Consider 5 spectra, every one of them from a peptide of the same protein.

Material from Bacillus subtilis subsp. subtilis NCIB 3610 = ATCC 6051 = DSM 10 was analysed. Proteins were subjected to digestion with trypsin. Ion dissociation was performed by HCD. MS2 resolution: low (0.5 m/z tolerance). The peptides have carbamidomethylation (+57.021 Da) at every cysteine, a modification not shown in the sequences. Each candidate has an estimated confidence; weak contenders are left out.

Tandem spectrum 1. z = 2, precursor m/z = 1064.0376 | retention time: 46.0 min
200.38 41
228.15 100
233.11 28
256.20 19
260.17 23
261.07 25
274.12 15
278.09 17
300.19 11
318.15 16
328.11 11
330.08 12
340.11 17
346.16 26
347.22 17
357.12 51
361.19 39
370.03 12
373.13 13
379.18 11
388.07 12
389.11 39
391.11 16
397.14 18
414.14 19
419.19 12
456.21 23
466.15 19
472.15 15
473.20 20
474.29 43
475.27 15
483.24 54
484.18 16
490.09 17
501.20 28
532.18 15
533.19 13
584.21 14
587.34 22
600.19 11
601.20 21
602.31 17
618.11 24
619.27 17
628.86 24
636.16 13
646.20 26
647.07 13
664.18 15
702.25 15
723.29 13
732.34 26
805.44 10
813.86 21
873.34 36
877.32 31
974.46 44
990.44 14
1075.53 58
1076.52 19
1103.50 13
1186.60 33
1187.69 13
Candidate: NIEGSYPYQTTGNDILTLK
Est. probability: 0.99
Other possibilities: none found
Peak assignments: 260.17: y(2)+, 361.19: y(3)+, 474.29: y(4)+, 587.34: y(5)+, 702.25: y(6)+, 873.34: y(8)+, 974.46: y(9)+, 1075.53: y(10)+, 732.34: y(13)++, 813.86: y(14)++, 228.15: b(2)+, 357.12: b(3)+, 414.14: b(4)+, 501.20: b(5)+, 664.18: b(6)+, 1186.60: y(11)-NH3+, 340.11: b(3)-NH3+, 397.14: b(4)-NH3+, 483.24: b(5)-H2O+, 646.20: b(6)-H2O+, 473.20: a(5)+, 636.16: a(6)+, 475.27: y(4)+ isotope, 647.07: b(6)-H2O+ isotope, 1076.52: y(10)+ isotope, 1187.69: y(11)-NH3+ isotope

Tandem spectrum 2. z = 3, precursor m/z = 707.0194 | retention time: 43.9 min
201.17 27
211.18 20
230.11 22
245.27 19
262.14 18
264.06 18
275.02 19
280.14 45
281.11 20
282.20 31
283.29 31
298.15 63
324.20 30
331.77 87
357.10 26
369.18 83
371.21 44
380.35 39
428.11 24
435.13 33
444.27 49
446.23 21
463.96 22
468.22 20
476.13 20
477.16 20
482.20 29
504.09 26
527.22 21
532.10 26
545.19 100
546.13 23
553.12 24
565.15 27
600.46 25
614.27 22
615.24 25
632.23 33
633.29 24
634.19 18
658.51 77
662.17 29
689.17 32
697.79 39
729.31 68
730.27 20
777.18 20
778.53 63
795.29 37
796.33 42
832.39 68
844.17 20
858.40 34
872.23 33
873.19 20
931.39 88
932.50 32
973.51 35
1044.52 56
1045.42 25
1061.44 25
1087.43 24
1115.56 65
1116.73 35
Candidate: WHSGPPPLCNDEAITGLVR
Est. probability: 0.99
Other possibilities: none found
Peak assignments: 444.27: y(4)+, 545.19: y(5)+, 658.51: y(6)+, 858.40: y(8)+, 973.51: y(9)+, 1087.43: y(10)+, 324.20: b(2)+, 468.22: b(4)+, 565.15: b(5)+, 662.17: b(6)+, 331.77: b(6)++, 380.35: b(7)++, 872.23: b(8)+, 369.18: y(3)-H2O+, 527.22: y(5)-H2O+, 615.24: y(11)-H2O++, 729.31: y(7)+ or y(13)++, 546.13: y(5)+ isotope, 873.19: b(8)+ isotope

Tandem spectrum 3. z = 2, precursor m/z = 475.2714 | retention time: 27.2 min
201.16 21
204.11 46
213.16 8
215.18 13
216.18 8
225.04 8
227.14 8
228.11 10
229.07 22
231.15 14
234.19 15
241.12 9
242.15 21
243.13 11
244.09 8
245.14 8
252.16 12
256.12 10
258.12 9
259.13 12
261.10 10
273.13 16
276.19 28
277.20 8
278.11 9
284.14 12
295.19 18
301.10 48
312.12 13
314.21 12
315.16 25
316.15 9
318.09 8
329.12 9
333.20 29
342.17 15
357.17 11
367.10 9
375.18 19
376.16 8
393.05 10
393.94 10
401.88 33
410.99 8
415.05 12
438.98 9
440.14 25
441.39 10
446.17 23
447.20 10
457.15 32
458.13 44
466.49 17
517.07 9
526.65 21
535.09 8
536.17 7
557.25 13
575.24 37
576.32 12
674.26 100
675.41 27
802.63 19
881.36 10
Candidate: FKVEIEGK
Est. probability: 0.99
Other possibilities: none found
Peak assignments: 204.11: y(2)+, 333.20: y(3)+, 446.17: y(4)+, 575.24: y(5)+, 674.26: y(6)+, 401.88: y(7)++, 276.19: b(2)+, 375.18: b(3)+, 315.16: y(3)-H2O+, 258.12: b(2)-H2O+, 259.13: b(2)-NH3+, 357.17: b(3)-H2O+, 466.49: precursor-H2O++, 576.32: y(5)+ isotope, 675.41: y(6)+ isotope

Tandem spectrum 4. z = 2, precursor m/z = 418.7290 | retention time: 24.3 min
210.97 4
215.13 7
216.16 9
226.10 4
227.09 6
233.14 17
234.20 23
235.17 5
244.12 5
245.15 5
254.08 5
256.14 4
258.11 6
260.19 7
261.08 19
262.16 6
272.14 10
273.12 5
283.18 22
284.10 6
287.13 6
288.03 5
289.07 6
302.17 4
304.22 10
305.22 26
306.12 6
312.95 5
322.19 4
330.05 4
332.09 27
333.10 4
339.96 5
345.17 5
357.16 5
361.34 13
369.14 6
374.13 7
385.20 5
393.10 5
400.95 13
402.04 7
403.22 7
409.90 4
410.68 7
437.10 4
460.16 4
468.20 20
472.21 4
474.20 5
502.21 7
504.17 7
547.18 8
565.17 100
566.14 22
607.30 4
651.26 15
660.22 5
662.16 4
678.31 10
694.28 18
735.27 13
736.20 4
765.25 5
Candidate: TGLPYASK
Est. probability: 0.99
Other possibilities: none found
Peak assignments: 234.20: y(2)+, 305.22: y(3)+, 468.20: y(4)+, 565.17: y(5)+, 283.18: y(5)++, 678.31: y(6)+, 735.27: y(7)+, 272.14: b(3)+, 369.14: b(4)+, 216.16: y(2)-H2O+, 287.13: y(3)-H2O+, 254.08: b(3)-H2O+, 244.12: a(3)+, 566.14: y(5)+ isotope, 736.20: y(7)+ isotope

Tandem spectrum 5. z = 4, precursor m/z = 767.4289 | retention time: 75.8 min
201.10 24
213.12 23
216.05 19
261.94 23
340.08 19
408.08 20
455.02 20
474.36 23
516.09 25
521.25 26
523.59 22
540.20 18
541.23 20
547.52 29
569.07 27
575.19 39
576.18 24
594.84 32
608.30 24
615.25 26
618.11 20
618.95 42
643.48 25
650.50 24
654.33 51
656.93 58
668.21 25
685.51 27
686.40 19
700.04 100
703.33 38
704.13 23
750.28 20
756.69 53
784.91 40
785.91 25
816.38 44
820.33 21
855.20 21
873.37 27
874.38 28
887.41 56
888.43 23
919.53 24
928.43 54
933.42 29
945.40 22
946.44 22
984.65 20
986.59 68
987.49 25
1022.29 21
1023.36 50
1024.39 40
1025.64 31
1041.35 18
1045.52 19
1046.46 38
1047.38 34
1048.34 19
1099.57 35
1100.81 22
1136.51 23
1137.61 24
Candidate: GAHAALPHNGFDPIIGASQLIVALQTIVSR
Est. probability: 0.99
Other possibilities: none found
Peak assignments: 261.94: y(2)+, 575.19: y(5)+, 703.33: y(6)+, 816.38: y(7)+, 887.41: y(8)+, 986.59: y(9)+, 1099.57: y(10)+, 408.08: b(5)+, 521.25: b(6)+, 618.11: b(7)+, 594.84: b(12)++, 643.48: b(13)++, 700.04: b(14)++, 756.69: b(15)++, 784.91: b(16)++, 820.33: b(17)++, 547.52: b(17)+++, 928.43: b(19)++, 618.95: b(19)+++, 984.65: b(20)++, 656.93: b(20)+++, 888.43: y(8)+ isotope, 987.49: y(9)+ isotope

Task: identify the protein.
N-acetyl-L-cysteine deacetylase (sndA, O34980).

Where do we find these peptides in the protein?
NIEGSYPYQTTGNDILTLK (8-26), TGLPYASK (113-120), FKVEIEGK (212-219), GAHAALPHNGFDPIIGASQLIVALQTIVSR (220-249), WHSGPPPLCNDEAITGLVR (317-335).

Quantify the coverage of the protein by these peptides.
20% of the sequence (84 out of 416 residues).